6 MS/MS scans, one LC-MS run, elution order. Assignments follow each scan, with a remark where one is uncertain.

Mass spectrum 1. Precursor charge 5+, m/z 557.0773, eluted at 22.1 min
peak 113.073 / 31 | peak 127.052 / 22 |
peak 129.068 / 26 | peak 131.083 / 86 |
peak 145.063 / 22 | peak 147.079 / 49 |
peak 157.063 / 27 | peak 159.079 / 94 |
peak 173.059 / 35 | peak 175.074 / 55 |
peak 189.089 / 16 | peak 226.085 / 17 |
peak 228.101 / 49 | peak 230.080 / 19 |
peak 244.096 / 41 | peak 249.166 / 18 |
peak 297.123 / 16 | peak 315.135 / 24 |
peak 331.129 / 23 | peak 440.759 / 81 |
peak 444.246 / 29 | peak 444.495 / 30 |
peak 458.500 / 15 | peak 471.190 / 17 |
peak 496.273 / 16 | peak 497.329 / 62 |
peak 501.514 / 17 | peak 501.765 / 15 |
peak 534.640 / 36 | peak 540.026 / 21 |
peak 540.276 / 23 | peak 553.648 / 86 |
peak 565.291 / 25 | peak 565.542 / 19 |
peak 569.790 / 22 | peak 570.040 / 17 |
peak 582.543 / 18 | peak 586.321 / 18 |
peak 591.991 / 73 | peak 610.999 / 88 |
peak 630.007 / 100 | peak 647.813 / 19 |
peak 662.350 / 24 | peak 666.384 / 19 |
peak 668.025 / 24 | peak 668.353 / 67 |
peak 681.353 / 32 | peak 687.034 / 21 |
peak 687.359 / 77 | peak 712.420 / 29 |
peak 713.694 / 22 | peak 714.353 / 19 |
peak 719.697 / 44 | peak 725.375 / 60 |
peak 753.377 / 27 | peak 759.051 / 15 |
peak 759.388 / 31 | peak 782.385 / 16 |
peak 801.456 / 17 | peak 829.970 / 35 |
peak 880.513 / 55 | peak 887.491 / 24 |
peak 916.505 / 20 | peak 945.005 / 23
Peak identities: -
Likeliest peptide: unknown

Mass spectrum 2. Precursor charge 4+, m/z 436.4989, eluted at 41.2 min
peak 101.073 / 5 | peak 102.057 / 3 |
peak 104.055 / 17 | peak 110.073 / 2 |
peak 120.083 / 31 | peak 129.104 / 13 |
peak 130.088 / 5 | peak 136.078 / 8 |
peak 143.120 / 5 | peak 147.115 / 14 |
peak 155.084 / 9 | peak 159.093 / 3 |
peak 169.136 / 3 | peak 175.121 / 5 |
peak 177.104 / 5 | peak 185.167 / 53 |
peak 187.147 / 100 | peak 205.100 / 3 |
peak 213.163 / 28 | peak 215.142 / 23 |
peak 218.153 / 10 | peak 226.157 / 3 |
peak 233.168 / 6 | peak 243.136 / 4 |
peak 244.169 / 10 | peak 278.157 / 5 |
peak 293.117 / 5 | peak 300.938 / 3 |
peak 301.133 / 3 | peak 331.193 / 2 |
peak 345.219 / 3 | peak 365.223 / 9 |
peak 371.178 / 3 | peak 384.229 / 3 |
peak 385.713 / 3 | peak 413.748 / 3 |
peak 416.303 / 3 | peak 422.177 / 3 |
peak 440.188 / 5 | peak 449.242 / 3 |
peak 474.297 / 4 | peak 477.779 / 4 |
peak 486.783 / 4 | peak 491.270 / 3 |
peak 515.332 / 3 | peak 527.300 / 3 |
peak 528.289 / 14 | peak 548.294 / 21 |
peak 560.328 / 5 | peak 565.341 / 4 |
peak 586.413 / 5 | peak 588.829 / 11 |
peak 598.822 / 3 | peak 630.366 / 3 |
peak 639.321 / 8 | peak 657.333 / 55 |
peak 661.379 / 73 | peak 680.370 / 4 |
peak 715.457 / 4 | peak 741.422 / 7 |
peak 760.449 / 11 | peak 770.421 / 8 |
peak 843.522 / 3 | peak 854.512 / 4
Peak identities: y1 (147.115), y2 (244.169), y3 (345.219), y5 (515.332), y8 (854.512), y1-H2O (129.104), y1-NH3 (130.088), y2-H2O (226.157), a1 (102.057), immonium H (110.073), immonium F (120.083), immonium Y (136.078)
Likeliest peptide: EAFLYHKPIEGLTPK, probability 85%
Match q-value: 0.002
Probable second peptide in the scan: TLEYFAK [z=2] - b2 (215.142), y2 (218.153), y3 (365.223), y4 (528.289), y5 (657.333), y6 (770.421)

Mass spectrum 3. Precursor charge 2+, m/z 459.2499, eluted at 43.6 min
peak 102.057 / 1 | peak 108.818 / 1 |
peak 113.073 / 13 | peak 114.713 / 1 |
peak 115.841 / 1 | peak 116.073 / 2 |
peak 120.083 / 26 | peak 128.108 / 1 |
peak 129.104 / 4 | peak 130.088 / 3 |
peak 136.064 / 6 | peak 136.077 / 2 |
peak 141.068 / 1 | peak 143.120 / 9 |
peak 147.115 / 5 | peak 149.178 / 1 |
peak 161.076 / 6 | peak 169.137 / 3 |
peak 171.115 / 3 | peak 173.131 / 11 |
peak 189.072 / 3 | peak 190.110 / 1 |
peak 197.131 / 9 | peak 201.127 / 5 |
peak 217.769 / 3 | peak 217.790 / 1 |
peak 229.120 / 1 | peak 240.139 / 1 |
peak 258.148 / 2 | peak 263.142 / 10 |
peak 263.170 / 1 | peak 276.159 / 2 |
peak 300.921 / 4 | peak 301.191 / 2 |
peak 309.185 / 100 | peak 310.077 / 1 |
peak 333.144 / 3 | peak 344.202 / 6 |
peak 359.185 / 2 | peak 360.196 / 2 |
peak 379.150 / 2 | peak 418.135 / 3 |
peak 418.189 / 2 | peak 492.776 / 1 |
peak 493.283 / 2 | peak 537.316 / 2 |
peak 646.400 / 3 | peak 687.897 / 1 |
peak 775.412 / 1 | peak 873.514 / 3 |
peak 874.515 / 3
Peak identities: -
Likeliest peptide: no peptide assigned

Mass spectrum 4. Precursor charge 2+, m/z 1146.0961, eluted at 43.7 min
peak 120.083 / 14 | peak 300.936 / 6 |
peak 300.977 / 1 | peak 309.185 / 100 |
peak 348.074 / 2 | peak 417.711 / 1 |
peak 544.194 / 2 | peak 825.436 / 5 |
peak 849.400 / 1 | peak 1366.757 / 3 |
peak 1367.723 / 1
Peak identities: -
Likeliest peptide: unknown

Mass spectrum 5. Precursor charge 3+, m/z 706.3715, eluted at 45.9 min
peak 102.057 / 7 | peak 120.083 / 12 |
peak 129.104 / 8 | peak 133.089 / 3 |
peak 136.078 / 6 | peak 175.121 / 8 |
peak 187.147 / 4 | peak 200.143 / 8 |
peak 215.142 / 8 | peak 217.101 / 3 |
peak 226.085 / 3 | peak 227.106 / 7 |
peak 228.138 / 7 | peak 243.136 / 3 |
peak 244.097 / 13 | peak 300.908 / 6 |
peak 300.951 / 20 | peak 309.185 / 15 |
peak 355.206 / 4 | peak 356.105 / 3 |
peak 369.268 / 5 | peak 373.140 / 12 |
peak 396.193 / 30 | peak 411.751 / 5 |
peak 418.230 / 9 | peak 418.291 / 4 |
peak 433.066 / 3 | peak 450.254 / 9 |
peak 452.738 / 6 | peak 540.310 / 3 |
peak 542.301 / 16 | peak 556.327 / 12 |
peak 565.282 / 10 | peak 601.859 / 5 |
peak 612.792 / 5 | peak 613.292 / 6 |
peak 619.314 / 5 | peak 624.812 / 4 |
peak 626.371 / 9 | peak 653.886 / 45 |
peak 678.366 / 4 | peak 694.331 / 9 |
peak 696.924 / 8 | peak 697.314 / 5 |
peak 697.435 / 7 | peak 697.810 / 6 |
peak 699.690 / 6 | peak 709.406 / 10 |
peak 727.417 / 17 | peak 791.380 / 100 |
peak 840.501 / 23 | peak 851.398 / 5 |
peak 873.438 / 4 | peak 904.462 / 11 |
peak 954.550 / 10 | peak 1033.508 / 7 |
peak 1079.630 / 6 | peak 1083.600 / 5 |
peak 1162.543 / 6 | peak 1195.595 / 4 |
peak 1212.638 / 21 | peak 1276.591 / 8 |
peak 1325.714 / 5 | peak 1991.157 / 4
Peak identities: -
Likeliest peptide: unassigned

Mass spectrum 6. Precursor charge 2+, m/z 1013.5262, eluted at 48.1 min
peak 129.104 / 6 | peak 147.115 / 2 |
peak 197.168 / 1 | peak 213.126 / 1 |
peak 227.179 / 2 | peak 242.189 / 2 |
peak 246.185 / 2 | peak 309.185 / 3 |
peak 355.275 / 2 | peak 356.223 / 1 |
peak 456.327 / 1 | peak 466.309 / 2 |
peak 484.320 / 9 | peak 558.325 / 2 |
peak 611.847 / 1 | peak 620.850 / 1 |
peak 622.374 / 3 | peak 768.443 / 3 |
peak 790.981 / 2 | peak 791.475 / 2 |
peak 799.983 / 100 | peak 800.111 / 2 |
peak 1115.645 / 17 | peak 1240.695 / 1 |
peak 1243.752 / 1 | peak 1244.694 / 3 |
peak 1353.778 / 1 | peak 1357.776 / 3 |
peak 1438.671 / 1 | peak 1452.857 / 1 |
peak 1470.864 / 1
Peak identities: -
Likeliest peptide: unassigned

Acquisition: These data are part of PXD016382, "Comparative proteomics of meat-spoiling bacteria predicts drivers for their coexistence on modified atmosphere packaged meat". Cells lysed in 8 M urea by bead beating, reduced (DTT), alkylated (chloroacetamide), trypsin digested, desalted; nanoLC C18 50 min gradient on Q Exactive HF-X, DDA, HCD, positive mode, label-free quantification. Sample conditions: material: bacterial cells; medium: meat simulation medium; time: exponential growth phase. The protein sample was treated with trypsin for digestion. The mass spectrometer used was Q Exactive HF-X, with HCD as the fragmentation method.